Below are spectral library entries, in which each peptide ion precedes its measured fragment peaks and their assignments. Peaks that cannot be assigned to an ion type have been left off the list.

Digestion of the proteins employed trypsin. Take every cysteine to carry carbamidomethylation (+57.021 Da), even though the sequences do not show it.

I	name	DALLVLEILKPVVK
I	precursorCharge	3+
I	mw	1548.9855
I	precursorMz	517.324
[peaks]
[300.155, 181] b3
[342.199, 110] int(VLE)
[413.238, 116] b4
[442.294, 463] y4
[455.282, 112] int(LVLE)
[569.386, 92] y10^2+
[570.388, 272] y5
[682.482, 101] y12^2+
[925.608, 363] y8
[1038.701, 172] y9
[1250.833, 999] y11
[1363.908, 541] y12
Confidence: almost certain, 99%